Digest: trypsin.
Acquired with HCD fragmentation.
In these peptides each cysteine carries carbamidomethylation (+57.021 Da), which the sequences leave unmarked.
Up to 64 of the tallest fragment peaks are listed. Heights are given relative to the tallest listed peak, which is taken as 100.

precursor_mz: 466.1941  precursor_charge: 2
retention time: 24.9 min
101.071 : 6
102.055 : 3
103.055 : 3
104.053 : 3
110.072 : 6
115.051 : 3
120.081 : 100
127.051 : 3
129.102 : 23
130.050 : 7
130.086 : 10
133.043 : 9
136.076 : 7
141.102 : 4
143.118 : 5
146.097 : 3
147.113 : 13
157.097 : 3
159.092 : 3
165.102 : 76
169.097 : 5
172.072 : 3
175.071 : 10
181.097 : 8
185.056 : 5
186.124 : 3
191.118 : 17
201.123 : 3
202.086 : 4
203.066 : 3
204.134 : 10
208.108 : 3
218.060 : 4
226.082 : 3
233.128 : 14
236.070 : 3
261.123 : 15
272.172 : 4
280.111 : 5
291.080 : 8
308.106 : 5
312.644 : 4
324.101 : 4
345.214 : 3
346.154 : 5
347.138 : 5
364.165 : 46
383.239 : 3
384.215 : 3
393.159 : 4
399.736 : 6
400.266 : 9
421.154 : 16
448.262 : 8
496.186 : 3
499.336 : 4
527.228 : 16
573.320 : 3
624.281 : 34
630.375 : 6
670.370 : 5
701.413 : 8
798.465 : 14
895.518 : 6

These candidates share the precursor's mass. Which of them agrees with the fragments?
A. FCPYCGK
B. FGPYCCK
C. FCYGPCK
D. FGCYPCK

The peptide is FCPYCGK (A). The matched b and y ions number 7 for A, 1 for B, 4 for C and 1 for D.

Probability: 99%
Marked peaks: 147.113 = y1, 204.134 = y2, 364.165 = y3, 527.228 = y4, 624.281 = y5, 312.644 = y5²⁺, 308.106 = b2, 129.102 = y1-H2O, 130.086 = y1-NH3, 186.124 = y2-H2O, 346.154 = y3-H2O, 347.138 = y3-NH3, 280.111 = a2, 421.154 = internal-CPY, 120.081 = imm(F), 133.043 = imm(C(cam)), 136.076 = imm(Y)